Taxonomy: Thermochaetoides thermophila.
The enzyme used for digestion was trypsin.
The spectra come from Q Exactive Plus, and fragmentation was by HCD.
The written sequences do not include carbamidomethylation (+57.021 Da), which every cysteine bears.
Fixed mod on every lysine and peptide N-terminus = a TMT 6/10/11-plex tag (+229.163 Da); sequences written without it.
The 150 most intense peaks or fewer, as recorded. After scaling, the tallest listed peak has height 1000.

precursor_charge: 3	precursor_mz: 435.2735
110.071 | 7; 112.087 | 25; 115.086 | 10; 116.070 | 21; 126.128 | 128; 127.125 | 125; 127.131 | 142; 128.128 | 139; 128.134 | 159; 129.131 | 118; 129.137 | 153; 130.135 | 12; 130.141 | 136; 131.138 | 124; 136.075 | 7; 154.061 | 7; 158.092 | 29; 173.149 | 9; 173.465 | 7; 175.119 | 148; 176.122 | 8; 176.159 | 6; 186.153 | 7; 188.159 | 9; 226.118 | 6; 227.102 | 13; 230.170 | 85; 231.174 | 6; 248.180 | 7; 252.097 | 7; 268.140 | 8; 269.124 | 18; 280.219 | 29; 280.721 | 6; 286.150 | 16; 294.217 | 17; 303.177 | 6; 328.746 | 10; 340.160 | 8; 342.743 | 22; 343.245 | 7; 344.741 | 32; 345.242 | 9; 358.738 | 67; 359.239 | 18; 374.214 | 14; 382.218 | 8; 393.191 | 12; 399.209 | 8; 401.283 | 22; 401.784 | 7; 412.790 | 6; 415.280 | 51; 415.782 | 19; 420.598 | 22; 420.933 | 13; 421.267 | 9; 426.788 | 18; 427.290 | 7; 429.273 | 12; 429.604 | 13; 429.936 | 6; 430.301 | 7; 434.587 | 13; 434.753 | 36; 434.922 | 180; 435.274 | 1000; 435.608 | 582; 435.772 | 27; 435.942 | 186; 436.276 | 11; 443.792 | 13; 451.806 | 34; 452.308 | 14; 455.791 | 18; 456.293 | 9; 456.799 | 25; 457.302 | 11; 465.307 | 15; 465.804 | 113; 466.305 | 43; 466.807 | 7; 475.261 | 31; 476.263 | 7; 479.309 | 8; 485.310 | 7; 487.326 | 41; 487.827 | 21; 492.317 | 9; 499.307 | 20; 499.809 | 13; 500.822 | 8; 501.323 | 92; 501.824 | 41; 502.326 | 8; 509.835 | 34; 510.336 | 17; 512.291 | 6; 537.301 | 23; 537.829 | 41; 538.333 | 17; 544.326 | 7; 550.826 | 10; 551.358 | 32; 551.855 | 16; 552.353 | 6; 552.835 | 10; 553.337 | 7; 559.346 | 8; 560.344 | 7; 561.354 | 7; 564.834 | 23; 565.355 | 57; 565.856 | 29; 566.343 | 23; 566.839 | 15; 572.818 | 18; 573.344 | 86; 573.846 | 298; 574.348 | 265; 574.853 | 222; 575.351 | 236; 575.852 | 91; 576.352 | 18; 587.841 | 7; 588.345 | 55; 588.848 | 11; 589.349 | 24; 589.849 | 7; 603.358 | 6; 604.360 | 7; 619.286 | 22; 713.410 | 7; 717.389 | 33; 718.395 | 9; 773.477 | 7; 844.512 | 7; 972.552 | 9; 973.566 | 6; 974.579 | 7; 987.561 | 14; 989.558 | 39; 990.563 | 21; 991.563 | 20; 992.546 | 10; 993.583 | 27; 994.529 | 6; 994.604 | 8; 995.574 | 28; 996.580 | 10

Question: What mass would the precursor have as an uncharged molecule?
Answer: It comes to 1302.799 Da, via (m/z − 1.00728) × 3.

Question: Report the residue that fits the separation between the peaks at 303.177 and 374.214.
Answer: That is a gap of 71.037, so it matches alanine (A) (residue mass 71.037).

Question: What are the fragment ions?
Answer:
m/z 112.087: imm(R-NH3)
m/z 126.128: reporter
m/z 127.125: reporter
m/z 127.131: reporter
m/z 128.128: reporter
m/z 128.134: reporter
m/z 129.131: reporter
m/z 129.137: reporter
m/z 130.135: reporter
m/z 130.141: reporter
m/z 131.138: reporter
m/z 158.092: y1-NH3
m/z 175.119: y1
m/z 176.122: y1 iso1
m/z 230.170: tag ion
m/z 231.174: tag ion iso1
m/z 286.150: y2-NH3
m/z 294.217: b1++
m/z 303.177: y2
m/z 358.738: b2++
m/z 359.239: b2++ iso1
m/z 374.214: y3
m/z 415.280: b3++
m/z 415.782: b3++ iso1
m/z 429.273: precursor-H2O+++
m/z 429.604: precursor-H2O+++ iso1
m/z 429.936: precursor-H2O+++ iso2
m/z 435.274: precursor+++
m/z 435.608: precursor+++ iso1
m/z 435.942: precursor+++ iso2
m/z 436.276: precursor+++ iso3
m/z 456.799: b4-H2O++
m/z 457.302: b4-H2O++ iso1
m/z 465.804: b4++
m/z 466.305: b4++ iso1
m/z 466.807: b4++ iso2
m/z 475.261: y4
m/z 476.263: y4 iso1
m/z 492.317: b5-H2O++
m/z 501.323: b5++
m/z 501.824: b5++ iso1
m/z 502.326: b5++ iso2
m/z 565.355: b6++
m/z 565.856: b6++ iso1
m/z 588.345: y5
m/z 589.349: y5 iso1
m/z 717.389: y6
m/z 718.395: y6 iso1

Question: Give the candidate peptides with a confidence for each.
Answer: KELTAQR, confident, 99%

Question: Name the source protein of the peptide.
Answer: Putative GTP binding protein (CTHT_0001700, G0RZ49, Chaetomium thermophilum), residues 129 to 135.

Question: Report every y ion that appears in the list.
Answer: y1, y2, y3, y4, y5 and y6.